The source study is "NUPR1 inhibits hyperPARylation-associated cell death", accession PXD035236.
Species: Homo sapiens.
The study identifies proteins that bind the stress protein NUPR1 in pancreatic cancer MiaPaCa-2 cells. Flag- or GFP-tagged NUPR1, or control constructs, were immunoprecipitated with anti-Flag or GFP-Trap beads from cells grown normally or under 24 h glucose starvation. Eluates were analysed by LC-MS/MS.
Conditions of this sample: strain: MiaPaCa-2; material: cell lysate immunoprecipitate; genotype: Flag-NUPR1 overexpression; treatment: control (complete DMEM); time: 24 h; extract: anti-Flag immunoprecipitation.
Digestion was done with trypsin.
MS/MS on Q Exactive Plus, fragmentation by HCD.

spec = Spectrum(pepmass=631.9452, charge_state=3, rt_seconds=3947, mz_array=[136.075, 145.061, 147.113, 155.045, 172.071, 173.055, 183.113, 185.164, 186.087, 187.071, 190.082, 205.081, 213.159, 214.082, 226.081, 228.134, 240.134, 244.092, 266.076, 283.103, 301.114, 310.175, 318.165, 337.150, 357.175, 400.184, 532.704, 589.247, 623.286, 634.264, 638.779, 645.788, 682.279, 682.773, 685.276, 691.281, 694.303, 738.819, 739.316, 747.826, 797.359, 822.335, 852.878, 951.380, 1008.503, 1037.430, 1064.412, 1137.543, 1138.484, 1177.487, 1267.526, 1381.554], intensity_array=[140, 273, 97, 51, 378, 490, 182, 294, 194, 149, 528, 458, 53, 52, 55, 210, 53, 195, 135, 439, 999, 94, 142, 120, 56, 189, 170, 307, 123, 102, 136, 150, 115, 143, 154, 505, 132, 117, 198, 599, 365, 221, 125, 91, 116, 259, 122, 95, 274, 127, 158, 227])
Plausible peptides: {"DGQVINETSQHHDDLE[+57.0215]": "90%"}
Modified residues: carbamidomethylation on E16
Share of listed intensity explained: 70%
Backbone bonds with an ion: 11 of 15
Organism: Homo sapiens
Observed mass: 1892.814 Da
Residues whose order the peaks leave open: D1-G2, S9-Q10, H12-D14
Matched peaks: 205.081 is y1; 318.165 is y2; 685.276 is y5; 822.335 is y6; 1037.430 is y8; 1138.484 is y9; 1267.526 is y10; 634.264 is y10^2; 1381.554 is y11; 691.281 is y11^2; 747.826 is y12^2; 797.359 is y13^2; 173.055 is b2; 301.114 is b3; 400.184 is b4; 187.071 is y1-H2O; 682.279 is y11-H2O^2; 682.773 is y11-NH3^2; 738.819 is y12-H2O^2; 852.878 is y14-NH3^2; 155.045 is b2-H2O; 283.103 is b3-H2O; 739.316 is b7-NH3; 145.061 is a2; 185.164 is int VI-CO; 186.087 is int GQ; 213.159 is int VI; 226.081 is int NE-H2O; 228.134 is int QV; 244.092 is int NE; 357.175 is int INE